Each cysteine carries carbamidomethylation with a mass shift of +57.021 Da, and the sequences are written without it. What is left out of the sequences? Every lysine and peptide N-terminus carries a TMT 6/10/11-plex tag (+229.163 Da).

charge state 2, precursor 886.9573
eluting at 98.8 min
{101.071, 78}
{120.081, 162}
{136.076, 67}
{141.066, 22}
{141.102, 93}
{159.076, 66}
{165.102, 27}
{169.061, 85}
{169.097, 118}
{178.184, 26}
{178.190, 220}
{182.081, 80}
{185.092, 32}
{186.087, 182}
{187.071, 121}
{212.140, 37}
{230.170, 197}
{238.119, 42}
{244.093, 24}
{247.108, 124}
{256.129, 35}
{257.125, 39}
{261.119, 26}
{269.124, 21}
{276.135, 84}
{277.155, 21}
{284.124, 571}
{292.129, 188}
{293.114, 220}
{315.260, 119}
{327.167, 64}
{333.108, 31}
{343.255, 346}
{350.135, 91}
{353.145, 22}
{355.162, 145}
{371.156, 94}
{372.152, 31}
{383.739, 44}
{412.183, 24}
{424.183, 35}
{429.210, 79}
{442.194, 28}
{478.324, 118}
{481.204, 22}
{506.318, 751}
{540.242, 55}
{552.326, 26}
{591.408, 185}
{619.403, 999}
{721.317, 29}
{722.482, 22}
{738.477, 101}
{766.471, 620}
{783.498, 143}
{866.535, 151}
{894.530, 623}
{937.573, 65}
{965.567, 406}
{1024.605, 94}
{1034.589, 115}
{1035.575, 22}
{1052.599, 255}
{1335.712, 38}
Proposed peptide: LYIFQASPADAGQY
Confidence: confident, 99%
PTMs: only the fixed ones | Formula: C80[13C]4H122N17[15N]O24 | Calculated monoisotopic mass: 1771.8984 Da | Precursor error: +0.9 ppm | Explained intensity: 89% | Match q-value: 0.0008 | Protein's organism: Homo sapiens | Neutral mass: 1771.900 Da | Cleavage: one end was not made by the enzyme
Marked peaks:
182.081,y1
721.317,y7
343.255,b1
506.318,b2
619.403,b3
766.471,b4
894.530,b5
965.567,b6
1052.599,b7
1335.712,b10
292.129,y2-H2O
293.114,y2-NH3
350.135,y3-NH3
1034.589,b7-H2O
1035.575,b7-NH3
315.260,a1
478.324,a2
591.408,a3
738.477,a4
866.535,a5
937.573,a6
1024.605,a7
141.066,int AS-H2O
141.102,int PA-CO
159.076,int AS
169.097,int PA
185.092,int SP
186.087,int GQ
187.071,int AD
238.119,int ASP-H2O
244.093,int DAG
256.129,int ASP
257.125,int AGQ
276.135,int FQ
277.155,int YI
284.124,int PAD
327.167,int ASPA
355.162,int PADA
371.156,int SPAD
372.152,int DAGQ
412.183,int PADAG
540.242,int PADAGQ
101.071,imm. Q
120.081,imm. F
136.076,imm. Y
230.170,intact tag

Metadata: The sample under study is from Homo sapiens. Protease: trypsin. Which instrument and fragmentation? Q Exactive and HCD.